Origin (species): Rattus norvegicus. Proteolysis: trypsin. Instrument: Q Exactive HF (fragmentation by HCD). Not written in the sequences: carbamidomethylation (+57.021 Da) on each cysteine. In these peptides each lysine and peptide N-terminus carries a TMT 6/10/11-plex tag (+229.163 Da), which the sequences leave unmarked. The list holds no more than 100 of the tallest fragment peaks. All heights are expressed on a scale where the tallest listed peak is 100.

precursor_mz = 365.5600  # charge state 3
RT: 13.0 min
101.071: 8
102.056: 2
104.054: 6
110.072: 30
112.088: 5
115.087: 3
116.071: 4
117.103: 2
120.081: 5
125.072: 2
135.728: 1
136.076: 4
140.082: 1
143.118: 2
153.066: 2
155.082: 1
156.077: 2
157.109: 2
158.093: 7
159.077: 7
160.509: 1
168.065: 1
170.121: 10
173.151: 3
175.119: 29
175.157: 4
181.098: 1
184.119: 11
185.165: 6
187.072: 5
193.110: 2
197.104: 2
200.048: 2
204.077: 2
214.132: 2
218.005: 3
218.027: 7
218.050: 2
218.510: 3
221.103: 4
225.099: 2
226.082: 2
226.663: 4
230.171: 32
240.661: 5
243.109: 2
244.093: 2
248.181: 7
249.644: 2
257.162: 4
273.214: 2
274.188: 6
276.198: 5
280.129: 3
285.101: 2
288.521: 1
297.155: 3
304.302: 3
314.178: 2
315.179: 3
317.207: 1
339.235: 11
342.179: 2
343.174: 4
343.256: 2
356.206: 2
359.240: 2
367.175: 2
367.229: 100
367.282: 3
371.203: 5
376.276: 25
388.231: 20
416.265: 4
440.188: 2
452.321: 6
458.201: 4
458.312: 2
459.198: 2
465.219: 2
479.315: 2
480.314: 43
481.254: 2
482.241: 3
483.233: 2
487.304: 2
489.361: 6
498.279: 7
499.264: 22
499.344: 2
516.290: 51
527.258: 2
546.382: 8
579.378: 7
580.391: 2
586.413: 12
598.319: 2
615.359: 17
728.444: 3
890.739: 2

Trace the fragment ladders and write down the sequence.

Charge 3+ and m/z 365.5600 put the neutral mass of the precursor at 1093.658 Da.

y series (read from the C-terminus; start 19.018, water plus a proton):
y1 175.119: +156.101 = R
y2 274.188: +99.069 = V
y3 388.231: +114.043 = N
y4 516.290: +128.059 = Q
y5 615.359: +99.069 = V
y6 728.444: +113.085 = L/I
End of the y ladder to MH+: 366.22 = H with the terminal +229.16

Take a proton (1.007) as the start and read the b series from the N-terminus:
b1 367.229: +366.222 = H with the terminal +229.16
b2 480.314: +113.085 = L/I
b3 579.378: +99.064 = V

The peptide that matches is HLVQNVR, with a calculated mass of 1093.656 Da. Telling L from I takes more than these masses.

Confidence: 99%
Annotation:
101.071 → imm Q
110.072 → imm H
112.088 → imm R-NH3
157.109 → y1-H2O
158.093 → y1-NH3
175.119 → y1
184.119 → b1(2+)
230.171 → cleaved tag
240.661 → b2(2+)
243.109 → int QN
257.162 → y2-NH3
274.188 → y2
339.235 → a1
342.179 → int VQN
367.229 → b1
371.203 → y3-NH3
388.231 → y3
452.321 → a2
480.314 → b2
498.279 → y4-H2O
499.264 → y4-NH3
516.290 → y4
579.378 → b3
615.359 → y5
728.444 → y6